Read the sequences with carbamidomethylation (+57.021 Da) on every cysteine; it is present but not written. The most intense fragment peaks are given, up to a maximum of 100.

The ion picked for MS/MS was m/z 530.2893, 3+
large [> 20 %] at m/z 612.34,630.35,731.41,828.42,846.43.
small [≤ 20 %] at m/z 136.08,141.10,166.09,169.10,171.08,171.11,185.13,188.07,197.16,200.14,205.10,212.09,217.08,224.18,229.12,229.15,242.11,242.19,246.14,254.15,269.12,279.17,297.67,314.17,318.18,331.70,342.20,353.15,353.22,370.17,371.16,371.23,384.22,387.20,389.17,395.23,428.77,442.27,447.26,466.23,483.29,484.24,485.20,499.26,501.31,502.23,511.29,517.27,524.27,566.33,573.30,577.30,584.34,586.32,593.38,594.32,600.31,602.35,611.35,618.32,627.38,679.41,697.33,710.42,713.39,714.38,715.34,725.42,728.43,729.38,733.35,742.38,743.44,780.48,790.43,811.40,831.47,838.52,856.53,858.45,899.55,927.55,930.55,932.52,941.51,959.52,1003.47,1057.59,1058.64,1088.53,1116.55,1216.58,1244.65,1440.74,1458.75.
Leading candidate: KLEASTIDTERVNL (confidence 0.98)
Modifications: none
Monoisotopic mass: 1587.8468 Da
Precursor mass error: -0.5 ppm
Bonds covered: 10 of 13
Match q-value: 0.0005
Protein match: Cytochrome b-c1 complex subunit 1, mitochondrial (ucr-1, P98080)
Species: Caenorhabditis elegans
Neutral mass: 1587.846 Da
Peak identities: int. DT at 217.08, b2-H2O at 224.18, y2-NH3 at 229.12, b2 at 242.19, y2 at 246.14, int. LEA at 314.17, b3-H2O at 353.22, b3 at 371.23, int. TER at 387.20, int. EAST at 389.17, b4 at 442.27, int. ERVN at 499.26, y4 at 501.31, int. DTER at 502.23, b5-H2O at 511.29, a6 at 602.35, b6-H2O at 612.34, b6 at 630.35, y6-H2O at 713.39, y6-NH3 at 714.38, b7-H2O at 725.42, b13^2+ at 729.38, y6 at 731.41, b7 at 743.44, y7-H2O at 828.42, y7 at 846.43, b8 at 858.45, b11 at 1244.65, b13-NH3 at 1440.74

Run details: The analysed material came from Caenorhabditis elegans. Conditions of this sample: strain: syp-4::ha(ie29); gfp::cosa-1(meIs8); genotype: HA-tagged SYP-4, GFP-tagged COSA-1; material: meiotic nuclei from germline; time: young adult (48 hours after L1); medium: peptone-enriched nematode growth medium with E. coli OP50; treatment: bait: anti-HA antibody (SYP-4::HA); extract: anti-HA immunoprecipitation, in-gel digestion. Enzymatic digestion was performed using chymotrypsin.